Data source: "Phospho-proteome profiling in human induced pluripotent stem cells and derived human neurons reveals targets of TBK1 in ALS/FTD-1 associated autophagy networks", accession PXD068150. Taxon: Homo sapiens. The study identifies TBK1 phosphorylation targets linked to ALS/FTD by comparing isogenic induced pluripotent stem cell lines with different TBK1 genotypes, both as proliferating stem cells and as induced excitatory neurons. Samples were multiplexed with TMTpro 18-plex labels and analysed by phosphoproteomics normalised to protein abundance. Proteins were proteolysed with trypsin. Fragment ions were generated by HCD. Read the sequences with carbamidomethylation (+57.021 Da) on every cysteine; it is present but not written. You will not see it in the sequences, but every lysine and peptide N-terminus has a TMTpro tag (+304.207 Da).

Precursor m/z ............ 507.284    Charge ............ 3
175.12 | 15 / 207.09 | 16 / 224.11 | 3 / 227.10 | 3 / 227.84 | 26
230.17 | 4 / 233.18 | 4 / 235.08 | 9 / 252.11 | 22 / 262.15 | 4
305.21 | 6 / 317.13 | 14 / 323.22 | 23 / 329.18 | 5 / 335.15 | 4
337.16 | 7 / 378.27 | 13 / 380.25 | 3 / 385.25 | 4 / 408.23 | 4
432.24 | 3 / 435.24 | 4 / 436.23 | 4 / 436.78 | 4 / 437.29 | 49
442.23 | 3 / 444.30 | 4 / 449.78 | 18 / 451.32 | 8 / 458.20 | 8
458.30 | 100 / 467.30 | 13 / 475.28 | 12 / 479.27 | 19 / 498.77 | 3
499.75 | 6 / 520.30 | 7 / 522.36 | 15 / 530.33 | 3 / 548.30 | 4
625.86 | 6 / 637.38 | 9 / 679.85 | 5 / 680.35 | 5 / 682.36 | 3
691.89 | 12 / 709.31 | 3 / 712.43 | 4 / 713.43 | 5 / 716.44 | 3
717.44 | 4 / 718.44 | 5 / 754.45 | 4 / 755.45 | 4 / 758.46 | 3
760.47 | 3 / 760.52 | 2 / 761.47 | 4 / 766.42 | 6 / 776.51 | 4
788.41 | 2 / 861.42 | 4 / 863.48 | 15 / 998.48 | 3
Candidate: HNTPEDAK [90%]
Modifications: only the fixed ones | Theoretical neutral mass: 1518.8288 Da | Intensity explained: 13% | Bond coverage: 5 of 7 | From protein: Dolichyl-diphosphooligosaccharide--protein glycosyltransferase subunit STT3A (STT3A, P46977) | Taxon: Homo sapiens | Precursor neutral mass: 1518.830 Da
Peaks accounted for: 522.36: y2; 863.48: y5; 637.38: y3; 451.32: y1; 305.21: intact tag; 766.42: y4; 499.75: b6++; 329.18: b3++; 998.48: b6; 432.24: y5++; 442.23: b5++